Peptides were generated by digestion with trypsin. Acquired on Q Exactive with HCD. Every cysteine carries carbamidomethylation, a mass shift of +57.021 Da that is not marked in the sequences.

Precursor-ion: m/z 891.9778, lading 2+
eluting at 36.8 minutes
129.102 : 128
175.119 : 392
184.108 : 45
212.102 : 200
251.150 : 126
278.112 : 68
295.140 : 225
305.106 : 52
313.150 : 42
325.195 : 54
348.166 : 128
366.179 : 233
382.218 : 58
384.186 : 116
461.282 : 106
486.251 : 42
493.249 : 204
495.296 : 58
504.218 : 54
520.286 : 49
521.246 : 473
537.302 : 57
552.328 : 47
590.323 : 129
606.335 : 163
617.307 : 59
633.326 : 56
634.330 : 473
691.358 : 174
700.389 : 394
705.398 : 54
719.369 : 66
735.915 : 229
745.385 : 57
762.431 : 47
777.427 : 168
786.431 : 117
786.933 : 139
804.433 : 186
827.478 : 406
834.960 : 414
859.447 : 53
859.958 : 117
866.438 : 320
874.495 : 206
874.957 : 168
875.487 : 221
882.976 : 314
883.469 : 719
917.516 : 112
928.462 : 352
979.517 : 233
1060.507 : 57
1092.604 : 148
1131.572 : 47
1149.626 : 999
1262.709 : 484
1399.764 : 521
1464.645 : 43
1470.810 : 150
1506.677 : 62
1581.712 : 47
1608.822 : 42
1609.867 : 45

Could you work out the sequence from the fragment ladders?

The 2+ precursor ion, m/z 891.9778, has neutral mass 1781.941 Da.

y ladder as read from the C-terminus, with water plus a proton (19.018) as the base:
y1 175.119: +156.101 = R
y? 461.282: +286.163 = an open gap
y? 590.323: +129.041 = E
y? 719.369: +129.046 = E
y? 866.438: +147.069 = F
y? 979.517: +113.079 = L/I
y? 1092.604: +113.087 = L/I
y? 1149.626: +57.022 = G
y? 1262.709: +113.083 = L/I
y? 1399.764: +137.055 = H
y? 1470.810: +71.046 = A
From the last y ion to the whole peptide (MH+): 312.14 = an open gap

b ions, from the N-terminus, starting at a proton (1.007):
b2 212.102: +211.095 = a gap that could be N + P
b3 313.150: +101.048 = T
b4 384.186: +71.036 = A
b5 521.246: +137.060 = H
b6 634.330: +113.084 = L/I
b7 691.358: +57.028 = G
b8 804.433: +113.075 = L/I
b9 917.516: +113.083 = L/I
b? 1608.822: +691.306 = an open gap
End of the b ladder to MH+ - H2O: 156.12 = R

Together the steps give <gap 211.095>TAHLGLLFEE<gap 286.163>R, with each open stretch written as its mass. Mass does not tell L from I, so L stands for either.

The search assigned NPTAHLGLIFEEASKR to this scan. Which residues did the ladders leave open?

NP accounts for the 211.095 gap (calc. 211.096).
ASK accounts for the 286.163 gap (calc. 286.164).
Whole peptide: calculated 1781.942 Da, measured 1781.941.

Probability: 99%
Assigned peaks: y10 (1149.63) | p-NH3++ (883.47) | y12 (1399.76) | y11 (1262.71) | b6 (634.33) | b5 (521.25) | y15++ (834.96) | y12++ (700.39) | y1 (175.12) | y7 (866.44) | p-H2O++ (882.98) | b4-H2O (366.18) | y8 (979.52) | y13++ (735.92) | b3-H2O (295.14) | a5 (493.25) | b2 (212.10) | b8 (804.43) | b7 (691.36) | y14-H2O++ (777.43) | a6 (606.34) | y13 (1470.81) | y9 (1092.60) | y14++ isotope (786.93) | y5 (590.32) | internal HL (251.15) | y14++ (786.43) | b4 (384.19) | b9 (917.52) | y4 (461.28) | y6 (719.37) | b6-NH3 (617.31) | b5-NH3 (504.22) | internal PTAHL (520.29) | a2 (184.11) | b3 (313.15) | b15 (1608.82)